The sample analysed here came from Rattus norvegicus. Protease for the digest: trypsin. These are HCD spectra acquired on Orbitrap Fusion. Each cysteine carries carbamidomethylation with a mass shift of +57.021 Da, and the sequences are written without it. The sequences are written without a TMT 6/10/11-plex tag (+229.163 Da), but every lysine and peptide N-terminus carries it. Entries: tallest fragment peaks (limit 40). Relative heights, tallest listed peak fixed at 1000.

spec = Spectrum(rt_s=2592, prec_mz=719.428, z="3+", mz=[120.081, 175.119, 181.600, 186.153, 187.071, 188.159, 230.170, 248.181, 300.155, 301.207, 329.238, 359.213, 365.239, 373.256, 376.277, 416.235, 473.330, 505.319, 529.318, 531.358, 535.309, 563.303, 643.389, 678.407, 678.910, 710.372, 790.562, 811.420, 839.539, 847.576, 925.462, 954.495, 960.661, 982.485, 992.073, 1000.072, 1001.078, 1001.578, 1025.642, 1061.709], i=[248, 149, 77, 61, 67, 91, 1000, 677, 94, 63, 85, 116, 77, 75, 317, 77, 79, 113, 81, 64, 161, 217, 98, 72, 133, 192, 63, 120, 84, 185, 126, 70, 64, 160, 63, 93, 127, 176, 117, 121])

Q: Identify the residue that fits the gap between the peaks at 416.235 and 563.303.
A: Subtraction gives 147.068, which matches the residue mass of phenylalanine (F) (147.068).

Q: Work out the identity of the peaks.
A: 376.277 -> y1 | 790.562 -> y3 | 847.576 -> y4 | 960.661 -> y5 | 1061.709 -> y6 | 531.358 -> y6²⁺ | 359.213 -> b1 | 416.235 -> b2 | 563.303 -> b3 | 710.372 -> b4 | 811.420 -> b5 | 925.462 -> b6 | 982.485 -> b7 | 535.309 -> a3 | 954.495 -> a7 | 120.081 -> immonium F | 230.170 -> cleaved tag

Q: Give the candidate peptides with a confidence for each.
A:
1. EGFFTNGLTLGGKK, secure

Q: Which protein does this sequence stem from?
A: Profilin-2 (Pfn2, Q9EPC6), residues 57 to 70.

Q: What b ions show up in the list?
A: b1, b2, b3, b4, b5, b6 and b7.